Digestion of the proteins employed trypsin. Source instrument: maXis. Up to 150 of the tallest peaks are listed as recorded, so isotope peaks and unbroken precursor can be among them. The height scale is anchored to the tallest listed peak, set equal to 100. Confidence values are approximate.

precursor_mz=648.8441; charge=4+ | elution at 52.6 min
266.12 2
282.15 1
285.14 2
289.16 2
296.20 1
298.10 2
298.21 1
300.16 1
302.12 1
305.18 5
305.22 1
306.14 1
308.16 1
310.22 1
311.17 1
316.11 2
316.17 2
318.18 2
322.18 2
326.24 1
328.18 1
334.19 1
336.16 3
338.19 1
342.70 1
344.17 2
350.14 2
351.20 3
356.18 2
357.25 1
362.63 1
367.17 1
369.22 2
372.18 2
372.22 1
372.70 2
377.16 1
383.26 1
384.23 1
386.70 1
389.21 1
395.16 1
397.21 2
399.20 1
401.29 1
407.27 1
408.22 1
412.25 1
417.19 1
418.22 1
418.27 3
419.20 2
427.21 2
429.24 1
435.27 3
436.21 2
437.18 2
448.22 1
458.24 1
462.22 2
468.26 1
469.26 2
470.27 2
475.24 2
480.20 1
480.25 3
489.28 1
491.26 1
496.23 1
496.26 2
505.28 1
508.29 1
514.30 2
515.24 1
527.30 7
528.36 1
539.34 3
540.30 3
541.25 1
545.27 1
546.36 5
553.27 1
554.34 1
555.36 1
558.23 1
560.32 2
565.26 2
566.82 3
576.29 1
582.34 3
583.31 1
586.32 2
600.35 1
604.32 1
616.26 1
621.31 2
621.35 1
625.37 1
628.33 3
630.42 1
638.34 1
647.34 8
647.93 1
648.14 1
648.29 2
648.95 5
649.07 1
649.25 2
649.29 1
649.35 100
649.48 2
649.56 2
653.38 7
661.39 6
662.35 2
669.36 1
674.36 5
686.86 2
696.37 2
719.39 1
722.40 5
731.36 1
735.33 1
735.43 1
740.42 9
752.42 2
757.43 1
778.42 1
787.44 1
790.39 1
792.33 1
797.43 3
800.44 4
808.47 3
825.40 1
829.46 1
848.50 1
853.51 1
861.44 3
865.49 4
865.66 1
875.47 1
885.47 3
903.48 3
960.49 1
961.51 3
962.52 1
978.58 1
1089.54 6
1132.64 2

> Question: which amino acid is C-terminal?
Lysine, symbol K.

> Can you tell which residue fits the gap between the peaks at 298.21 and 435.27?
The residue mass of histidine (H) is 137.06, which matches the gap of 137.06.

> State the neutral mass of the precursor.
The expression (m/z − 1.00728) × 4 evaluates to 2591.347 Da.

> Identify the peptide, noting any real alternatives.
LLAHFASYGEIEEGPLGFDKLTGK
Est. probability: 99%

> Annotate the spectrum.
- 305.18: y3
- 418.27: y4
- 546.36: y5
- 661.39: y6
- 808.47: y7
- 865.49: y8
- 1132.64: y11
- 566.82: y11²⁺
- 752.42: y14²⁺
- 298.21: b3
- 435.27: b4
- 582.34: b5
- 653.38: b6
- 740.42: b7
- 903.48: b8
- 960.49: b9
- 1089.54: b10
- 545.27: b10²⁺
- 528.36: y5-H2O
- 686.86: y13-H2O²⁺
- 722.40: b7-H2O
- 885.47: b8-H2O
- 282.15: int GEI-H2O
- 298.10: int EEG-H2O
- 300.16: int GEI
- 306.14: int FAS
- 316.11: int EEG
- 350.14: int YGE
- 372.18: int EIE
- 397.21: int EGPL
- 448.22: int GFDK
- 469.26: int LAHF

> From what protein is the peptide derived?
RRM domain-containing protein (LOC123443873, M0VXR8), residues 192 to 215; number of other genes with the same peptide: 1.

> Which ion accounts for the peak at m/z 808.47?
The identity of the m/z 808.47 peak is y7: the last 7 residues (FDKLTGK), charge 1+.

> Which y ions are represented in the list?
y3, y4, y5, y6, y7, y8, y11 and y14.